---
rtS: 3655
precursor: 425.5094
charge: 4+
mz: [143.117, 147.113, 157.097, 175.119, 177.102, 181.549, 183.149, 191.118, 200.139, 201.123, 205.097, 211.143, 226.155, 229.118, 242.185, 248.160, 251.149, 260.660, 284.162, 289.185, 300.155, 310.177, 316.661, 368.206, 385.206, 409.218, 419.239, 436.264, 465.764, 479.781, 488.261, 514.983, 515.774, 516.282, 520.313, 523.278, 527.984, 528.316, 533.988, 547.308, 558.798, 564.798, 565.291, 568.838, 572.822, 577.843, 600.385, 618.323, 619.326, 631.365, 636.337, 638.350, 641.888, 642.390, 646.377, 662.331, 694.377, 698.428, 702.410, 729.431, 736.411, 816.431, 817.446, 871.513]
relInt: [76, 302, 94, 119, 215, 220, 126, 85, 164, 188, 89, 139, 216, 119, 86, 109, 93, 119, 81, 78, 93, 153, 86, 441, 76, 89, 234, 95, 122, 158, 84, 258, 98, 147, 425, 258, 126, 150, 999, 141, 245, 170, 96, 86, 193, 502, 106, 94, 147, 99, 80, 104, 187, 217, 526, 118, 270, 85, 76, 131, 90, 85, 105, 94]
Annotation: {"y1": 147.11, "y2": 248.16, "y6": 646.38, "y8": 871.51, "y8^2+": 436.26, "y9^2+": 479.78, "y11^2+": 577.84, "y12^2+": 641.89, "y13^2+": 698.43, "y14^3+": 514.98, "y15^3+": 533.99, "b2": 157.10, "b6": 642.39, "y10-H2O^2+": 520.31, "y11-H2O^2+": 568.84, "b5-NH3": 528.32, "PVS internal": 284.16}
Rank 1: VGFLKPVSPKPTSLTK, 99%
Mods: none; Chemical formula: C80H135N19O21; Precursor mass error: +0.3 ppm; Cleavages seen: 11 of 15; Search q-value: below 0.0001; Species: Mus musculus; Observed mass: 1698.008 Da

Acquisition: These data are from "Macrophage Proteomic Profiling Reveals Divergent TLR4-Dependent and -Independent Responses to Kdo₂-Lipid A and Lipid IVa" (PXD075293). The specimen is from Mus musculus. Immortalized mouse bone-marrow-derived macrophages were stimulated with hexa-acylated Kdo2-lipid A or tetra-acylated lipid IVa extracellularly, by transfection, or by Pam3CSK4 priming followed by transfection (non-canonical inflammasome stimulation), and profiled by label-free proteomics. These runs are a pilot comparing acyloxyacyl hydrolase (AOAH) knockout and wild-type macrophages under double stimulation with Kdo2-lipid A. Sample details: strain: immortalized bone-marrow-derived macrophages (iBMDM); material: cells; genotype: wild type; treatment: Pam3CSK4 priming then transfected Kdo2-lipid A (double stimulation); time: 6 h priming then 24 h transfection. Digestion protease: trypsin. Instrument: LTQ Orbitrap Elite (fragmentation by HCD).